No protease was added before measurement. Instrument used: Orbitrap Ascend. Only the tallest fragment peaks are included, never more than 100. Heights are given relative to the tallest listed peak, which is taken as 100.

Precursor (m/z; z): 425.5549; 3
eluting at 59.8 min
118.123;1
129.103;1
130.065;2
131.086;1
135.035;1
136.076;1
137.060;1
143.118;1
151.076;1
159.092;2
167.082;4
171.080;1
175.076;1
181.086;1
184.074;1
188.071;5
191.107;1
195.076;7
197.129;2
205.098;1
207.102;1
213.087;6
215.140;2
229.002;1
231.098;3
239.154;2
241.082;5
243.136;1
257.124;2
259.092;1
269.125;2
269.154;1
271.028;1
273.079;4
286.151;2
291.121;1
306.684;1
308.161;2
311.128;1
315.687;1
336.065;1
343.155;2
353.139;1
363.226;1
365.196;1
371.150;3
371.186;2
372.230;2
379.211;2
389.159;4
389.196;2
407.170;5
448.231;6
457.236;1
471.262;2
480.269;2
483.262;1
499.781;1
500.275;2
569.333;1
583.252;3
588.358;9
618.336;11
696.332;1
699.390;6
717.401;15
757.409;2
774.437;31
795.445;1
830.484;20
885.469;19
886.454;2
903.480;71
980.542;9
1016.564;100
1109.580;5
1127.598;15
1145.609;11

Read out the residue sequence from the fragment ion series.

A precursor at m/z 425.5549 with charge 3+ means a neutral mass of 1273.643 Da.

y ladder from the C-terminus, baseline water + proton = 19.018:
y1 205.098: +186.080 = W
y3 448.231: +243.133 = a gap that could be D + K, or R + S
y5 618.336: +170.105 = a gap that could be A + V, or G + L/I
y6 774.437: +156.101 = R
y7 903.480: +129.043 = E
y8 1016.564: +113.084 = L/I
y9 1145.609: +129.045 = E
MH+ - last y ion: 129.04 = E

Result: EELER(170.105 Da)(243.133 Da)W, incomplete where a mass is shown. I and L are not distinguished.

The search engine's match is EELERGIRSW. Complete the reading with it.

GI weighs 170.106, for the gap of 170.105.
RS weighs 243.133, for the gap of 243.133.
Peptide mass: 1273.641 Da (calculated).

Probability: 0.99
Fragment matches:
- y1+ +W, 205.098
- y3+ +RS, 448.231
- y5+ +GI, 618.336
- y6+ +R, 774.437
- y7+ +E, 903.480
- y8+ +L, 1016.564
- y9+ +E, 1145.609
- b2+ +EE, 259.092
- y6-NH3+, 757.409
- y6-NH3++, 379.211
- y7-H2O+, 885.469
- y7-NH3+, 886.454
- y8-H2O++, 499.781
- y8-NH3++, 500.275
- y9-H2O+, 1127.598
- b2-H2O+, 241.082
- b6-H2O+, 696.332
- b8-H2O++, 483.262
- a2+, 231.098
- internal EL-CO, 215.140
- internal EL, 243.136
- internal ER, 286.151
- W immonium, 159.092